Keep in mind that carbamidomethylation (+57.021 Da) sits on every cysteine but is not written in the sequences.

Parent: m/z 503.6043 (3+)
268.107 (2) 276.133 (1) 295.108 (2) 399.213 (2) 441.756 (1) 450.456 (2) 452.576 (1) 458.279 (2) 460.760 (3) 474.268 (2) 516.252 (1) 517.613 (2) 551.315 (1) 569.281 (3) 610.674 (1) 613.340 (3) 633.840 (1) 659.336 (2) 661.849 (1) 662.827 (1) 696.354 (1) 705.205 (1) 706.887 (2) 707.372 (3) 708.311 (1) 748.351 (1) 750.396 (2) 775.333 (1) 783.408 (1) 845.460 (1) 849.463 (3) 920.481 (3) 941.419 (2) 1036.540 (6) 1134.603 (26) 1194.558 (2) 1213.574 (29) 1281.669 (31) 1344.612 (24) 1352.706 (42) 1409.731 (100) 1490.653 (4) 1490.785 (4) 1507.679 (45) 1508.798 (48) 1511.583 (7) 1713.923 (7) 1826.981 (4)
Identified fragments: 399.213 -> y_3; 613.340 -> y_4; 750.396 -> y_5; 849.463 -> y_6; 460.760 -> y_7²⁺; 1134.603 -> y_9; 1281.669 -> y_10; 1352.706 -> y_11; 1409.731 -> y_12; 474.268 -> b_5; 696.354 -> y_12-H2O²⁺; 659.336 -> b_12-NH3²⁺; 1508.798 -> p; 276.133 -> int(GAF)
Peptide candidates:
1) VGAFVDAVHK(hib)HSR - probable, 90%
Calculated mass: 1507.7896 Da; Explained intensity: 61%; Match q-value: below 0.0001; Taxon: Mus musculus; Precursor neutral mass: 1507.791 Da; Order not shown by the fragments: H11-R13

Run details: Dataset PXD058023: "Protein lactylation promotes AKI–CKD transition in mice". The sample was taken from Mus musculus. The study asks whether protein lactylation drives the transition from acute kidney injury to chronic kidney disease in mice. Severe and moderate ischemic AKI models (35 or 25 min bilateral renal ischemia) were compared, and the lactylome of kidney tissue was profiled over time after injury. Conditions of this sample: material: kidney. The proteins were cleaved with trypsin. The experiment used timsTOF Pro as its mass spectrometer. These are deconvoluted peaks, so an ion of higher charge, the precursor included, can appear at its 1+ m/z.